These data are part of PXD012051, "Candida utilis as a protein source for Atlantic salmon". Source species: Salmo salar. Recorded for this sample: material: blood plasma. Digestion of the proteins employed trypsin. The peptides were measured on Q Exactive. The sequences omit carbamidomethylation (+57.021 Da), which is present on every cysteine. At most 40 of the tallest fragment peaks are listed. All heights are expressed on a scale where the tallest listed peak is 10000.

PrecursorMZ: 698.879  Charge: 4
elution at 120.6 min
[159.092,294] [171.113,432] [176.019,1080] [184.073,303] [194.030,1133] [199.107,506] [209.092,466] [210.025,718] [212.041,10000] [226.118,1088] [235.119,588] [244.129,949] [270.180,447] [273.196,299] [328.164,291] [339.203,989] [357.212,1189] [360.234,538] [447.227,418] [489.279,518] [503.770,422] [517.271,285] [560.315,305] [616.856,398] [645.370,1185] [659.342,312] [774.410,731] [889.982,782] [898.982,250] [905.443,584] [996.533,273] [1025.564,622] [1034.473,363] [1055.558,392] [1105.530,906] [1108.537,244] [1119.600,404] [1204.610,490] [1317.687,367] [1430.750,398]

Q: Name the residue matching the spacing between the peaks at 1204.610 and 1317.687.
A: The interval measures 113.077 and matches leucine or isoleucine (L/I), residue mass 113.084.

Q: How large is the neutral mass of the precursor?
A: 2791.487 Da, where the mass equals 4 times (m/z − 1.00728).

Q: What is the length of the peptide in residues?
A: Peptide length = 25 residues.

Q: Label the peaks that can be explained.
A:
- y_3+ +GRK, 360.234
- y_4+ +E, 489.279
- y_6+ +GV, 645.370
- y_7+ +E, 774.410
- y_8+ +M, 905.443
- y_9+ +E, 1034.473
- y_10+ +A, 1105.530
- y_11+ +V, 1204.610
- y_12+ +L, 1317.687
- y_12++, 659.342
- y_13+ +L, 1430.750
- y_18++, 996.533
- y_20++ +FV, 1119.600
- b_2+ +DK, 244.129
- b_3+ +L, 357.212
- b_2-H2O+, 226.118
- b_3-H2O+, 339.203

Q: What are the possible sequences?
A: DKLPTFVDVPHLLLVAEMEGVEGRK (0.99)

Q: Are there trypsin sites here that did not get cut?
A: 2 found, after K2 and R24.